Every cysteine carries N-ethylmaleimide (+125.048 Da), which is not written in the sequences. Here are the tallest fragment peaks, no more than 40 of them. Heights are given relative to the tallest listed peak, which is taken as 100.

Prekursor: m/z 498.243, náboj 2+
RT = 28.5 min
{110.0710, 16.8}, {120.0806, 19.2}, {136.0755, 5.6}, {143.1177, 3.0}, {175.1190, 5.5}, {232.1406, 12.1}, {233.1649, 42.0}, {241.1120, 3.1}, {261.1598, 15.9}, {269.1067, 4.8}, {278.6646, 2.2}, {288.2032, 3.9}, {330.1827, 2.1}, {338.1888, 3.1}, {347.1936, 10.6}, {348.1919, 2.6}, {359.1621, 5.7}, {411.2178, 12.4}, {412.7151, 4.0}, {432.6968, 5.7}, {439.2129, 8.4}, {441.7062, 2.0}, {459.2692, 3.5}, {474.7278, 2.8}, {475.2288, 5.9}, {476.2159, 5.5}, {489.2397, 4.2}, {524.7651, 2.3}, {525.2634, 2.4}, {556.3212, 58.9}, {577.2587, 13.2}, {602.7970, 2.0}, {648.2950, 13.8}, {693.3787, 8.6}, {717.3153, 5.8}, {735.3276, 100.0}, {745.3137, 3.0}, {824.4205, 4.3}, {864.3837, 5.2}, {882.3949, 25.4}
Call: IFSATEDGR
Probability: 99%
Alternatives: none close
Chemical formula: C42H66N12O16
Bonds covered: 6 of 8
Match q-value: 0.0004
Fragment assignments: 735.33 = y7, 233.16 = a2, 882.39 = y8, 120.08 = F immonium, 261.16 = b2, 648.30 = y6, 577.26 = y5, 232.14 = y2, 717.32 = y7-18, 432.70 = y8-18^2+, 359.16 = y7-18^2+, 175.12 = y1, 864.38 = y8-18, 489.24 = precursor-18^2+, 348.19 = b3, 330.18 = b3-18, 441.71 = y8^2+

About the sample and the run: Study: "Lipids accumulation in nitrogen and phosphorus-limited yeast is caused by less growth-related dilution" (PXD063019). Organisms in this study: Yarrowia lipolytica and Rhodotorula toruloides. Conditions of this sample: strain: IFO0880; material: cells; method: label-free data-dependent acquisition, Orbitrap Fusion Lumos. The enzyme used for digestion was trypsin. Frag. method: HCD.